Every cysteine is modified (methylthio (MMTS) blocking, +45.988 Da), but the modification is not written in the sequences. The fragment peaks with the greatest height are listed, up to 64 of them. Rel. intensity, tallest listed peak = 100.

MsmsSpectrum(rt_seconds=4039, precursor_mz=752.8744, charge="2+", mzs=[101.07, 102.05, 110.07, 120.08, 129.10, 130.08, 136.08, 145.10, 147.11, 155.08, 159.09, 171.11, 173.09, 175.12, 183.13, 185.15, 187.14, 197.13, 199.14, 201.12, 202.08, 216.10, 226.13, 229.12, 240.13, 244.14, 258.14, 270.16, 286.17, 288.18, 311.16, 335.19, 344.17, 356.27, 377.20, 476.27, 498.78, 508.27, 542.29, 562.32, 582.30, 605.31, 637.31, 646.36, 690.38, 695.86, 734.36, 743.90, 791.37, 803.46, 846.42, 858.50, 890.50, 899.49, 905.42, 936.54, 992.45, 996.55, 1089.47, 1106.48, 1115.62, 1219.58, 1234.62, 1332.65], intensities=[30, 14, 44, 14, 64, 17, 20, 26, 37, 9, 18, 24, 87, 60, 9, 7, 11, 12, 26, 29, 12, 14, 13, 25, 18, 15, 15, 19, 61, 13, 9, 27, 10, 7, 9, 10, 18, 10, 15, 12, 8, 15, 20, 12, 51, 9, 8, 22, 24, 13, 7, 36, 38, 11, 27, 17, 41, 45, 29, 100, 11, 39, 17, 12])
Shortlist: {"TALINSNGEEVAMR": "99%"}
Modifications: none
Calculated mass: 1503.7351 Da
Precursor error: -0.6 ppm
Share of listed intensity explained: 37%
Bond coverage: 11 of 13
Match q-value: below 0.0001
Taxon: Gallus gallus
Order taken from the database: T1-A2, A12-M13
Interpreted peaks: 145.10 [a2] | 155.08 [b2-H2O] | 173.09 [b2] | 175.12 [y1] | 286.17 [b3] | 377.20 [y3] | 476.27 [y4] | 605.31 [y5] | 734.36 [y6] | 791.37 [y7] | 905.42 [y8] | 992.45 [y9] | 1089.47 [y10-NH3] | 1106.48 [y10] | 1219.58 [y11] | 1332.65 [y12]
Probable co-eluting peptide: LGVESQSIGANISTK, 2+, precursor 752.40. Ions: 562.32 [y5] | 690.38 [y7] | 803.46 [y8] | 890.50 [y9]

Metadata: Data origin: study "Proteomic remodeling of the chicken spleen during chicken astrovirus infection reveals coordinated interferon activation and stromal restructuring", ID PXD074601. Biological source: Gallus gallus. The study asks how chicken astrovirus infection, linked to white chick syndrome, changes the spleen proteome. Twenty-one-day-old specific-pathogen-free White Leghorn chickens were orally infected with the virus or given PBS, and spleens taken 4 days later were compared by label-free quantitative proteomics and integrated with earlier RNA-seq data. Experimental condition: strain: specific-pathogen-free White Leghorn; material: spleen; time: 4 days post-infection. Proteins were proteolysed with trypsin. Analysis was carried out on Q Exactive.